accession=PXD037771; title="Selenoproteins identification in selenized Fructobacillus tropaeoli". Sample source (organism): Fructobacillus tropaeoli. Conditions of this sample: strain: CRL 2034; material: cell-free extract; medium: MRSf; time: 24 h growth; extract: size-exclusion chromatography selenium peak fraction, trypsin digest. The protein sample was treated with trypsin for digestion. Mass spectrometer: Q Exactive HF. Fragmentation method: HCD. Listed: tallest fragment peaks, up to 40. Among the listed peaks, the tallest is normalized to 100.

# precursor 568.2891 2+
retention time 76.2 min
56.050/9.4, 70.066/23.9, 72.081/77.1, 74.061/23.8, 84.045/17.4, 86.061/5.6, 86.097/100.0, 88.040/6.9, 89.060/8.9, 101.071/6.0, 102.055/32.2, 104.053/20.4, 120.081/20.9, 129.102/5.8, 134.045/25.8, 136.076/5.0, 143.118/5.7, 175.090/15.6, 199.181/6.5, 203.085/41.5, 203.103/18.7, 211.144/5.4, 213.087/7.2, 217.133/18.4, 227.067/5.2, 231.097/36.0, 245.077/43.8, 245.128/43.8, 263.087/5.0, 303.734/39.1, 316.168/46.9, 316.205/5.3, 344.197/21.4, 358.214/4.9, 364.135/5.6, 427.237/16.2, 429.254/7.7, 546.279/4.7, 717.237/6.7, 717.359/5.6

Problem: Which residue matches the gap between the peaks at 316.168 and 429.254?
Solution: A gap of 113.086 fits leucine or isoleucine (L/I), residue mass 113.084.

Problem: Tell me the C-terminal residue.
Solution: That is aspartate (D).

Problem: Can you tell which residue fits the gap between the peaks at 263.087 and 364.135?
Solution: Here the gap is 101.048, a match for threonine (T) with its residue mass of 101.048.

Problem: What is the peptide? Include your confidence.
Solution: MALLPFVTED (0.99)

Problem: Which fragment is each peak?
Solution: immonium L/I = 86.097, immonium V = 72.081, b(3) = 316.168, y(2)-H2O = 245.077, internal PF = 245.128, b(2) = 203.085, internal TE = 231.097, immonium E = 102.055, y(1) = 134.045, immonium P = 70.066, immonium T = 74.061, internal PFV = 344.197, immonium F = 120.081, immonium M = 104.053, internal TE-CO = 203.103, internal PF-CO = 217.133, immonium E-H2O = 84.045, a(2) = 175.090, b(4) = 429.254, internal TE-H2O = 213.087, immonium D = 88.040, y(3) = 364.135, internal LP = 211.144, y(2) = 263.087, internal LPF = 358.214

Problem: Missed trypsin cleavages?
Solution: Missed cleavages: none.